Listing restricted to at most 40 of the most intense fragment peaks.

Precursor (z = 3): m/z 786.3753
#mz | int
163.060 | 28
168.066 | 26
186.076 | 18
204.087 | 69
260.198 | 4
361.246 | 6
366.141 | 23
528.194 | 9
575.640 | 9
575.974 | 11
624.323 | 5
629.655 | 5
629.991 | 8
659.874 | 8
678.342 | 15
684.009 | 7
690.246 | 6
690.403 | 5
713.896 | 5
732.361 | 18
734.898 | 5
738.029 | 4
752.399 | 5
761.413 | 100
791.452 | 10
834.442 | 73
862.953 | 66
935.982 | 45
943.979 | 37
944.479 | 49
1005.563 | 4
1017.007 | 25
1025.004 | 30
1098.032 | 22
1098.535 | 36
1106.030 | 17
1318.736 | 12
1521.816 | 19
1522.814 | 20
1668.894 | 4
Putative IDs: {"KWN(HexNAc2Hex3Fuc1)VTSLETLK": "highly likely"}
Modifications: an N-glycan of composition HexNAc2Hex3Fuc1 on N3 | Chemical formula: C100H165N17O47 | Explained intensity: 79% | Protein match: Mesothelin (MSLN, Q13421) | Residues: 386-396 | Species: Homo sapiens | Measured neutral mass: 2356.104 Da
Peak assignments:
mz,ion
761.413,Y1(2+)
834.442,Y1+Fuc(2+)
204.087,ox HexNAc
862.953,Y2(2+)
944.479,Y3(2+) M+1
935.982,Y2+Fuc(2+)
943.979,Y3(2+)
1025.004,Y4(2+)
168.066,ox HexNAc-2H2O
366.141,ox HexHexNAc
1522.814,Y1 M+1
1521.816,Y1
186.076,ox HexNAc-H2O
1106.030,Y5(2+)
1318.736,Y0
575.974,Y2(3+) M+1
791.452,y7
528.194,ox Hex2HexNAc
575.640,Y2(3+)
659.874,Y0(2+)
629.991,Y3(3+) M+1
361.246,y3
629.655,Y3(3+)
690.403,y6
624.323,Y2+Fuc(3+)
260.198,y2

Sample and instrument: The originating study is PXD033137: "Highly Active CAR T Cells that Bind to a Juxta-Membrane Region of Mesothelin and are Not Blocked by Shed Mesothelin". The sample was sourced from Homo sapiens. The sample: extract: anti-MSLN affinity-purified shed MSLN, trypsin digest; fraction: pooled fractions. Cleavage enzyme: trypsin. The spectra were recorded on Orbitrap Fusion.